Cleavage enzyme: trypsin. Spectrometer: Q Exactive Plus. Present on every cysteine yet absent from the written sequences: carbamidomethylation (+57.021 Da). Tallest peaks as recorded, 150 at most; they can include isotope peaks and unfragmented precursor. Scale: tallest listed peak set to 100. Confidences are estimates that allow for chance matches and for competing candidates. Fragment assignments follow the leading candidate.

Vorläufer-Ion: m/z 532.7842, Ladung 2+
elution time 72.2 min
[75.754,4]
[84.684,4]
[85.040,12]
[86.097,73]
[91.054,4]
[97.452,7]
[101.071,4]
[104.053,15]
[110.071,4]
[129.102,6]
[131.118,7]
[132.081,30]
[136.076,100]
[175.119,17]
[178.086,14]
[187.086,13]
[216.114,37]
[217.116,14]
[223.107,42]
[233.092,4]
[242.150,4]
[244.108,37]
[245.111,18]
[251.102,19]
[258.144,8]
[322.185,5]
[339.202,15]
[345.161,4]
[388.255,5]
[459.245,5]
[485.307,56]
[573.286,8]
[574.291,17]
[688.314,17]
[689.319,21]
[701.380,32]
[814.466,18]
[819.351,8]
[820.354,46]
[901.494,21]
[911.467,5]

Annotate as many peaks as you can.
388.255 y(3), 485.307 y(4), 701.380 y(6), 814.466 y(7), 901.494 y(8), 251.102 b(2), 129.102 y(1)-H2O, 258.144 y(2)-NH3, 233.092 b(2)-H2O, 223.107 a(2), 242.150 int. LQ, 339.202 int. PLQ, 86.097 imm. L/I, 101.071 imm. Q, 136.076 imm. Y

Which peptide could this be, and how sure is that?
YSLSEPLQK
Confidence: 0.99
Another precursor seems to contribute: GWMDNHFR, 2+, precursor 531.73. Ions: 175.119 y(1), 244.108 b(2), 322.185 y(2), 459.245 y(3), 573.286 y(4), 688.314 y(5), 819.351 y(6)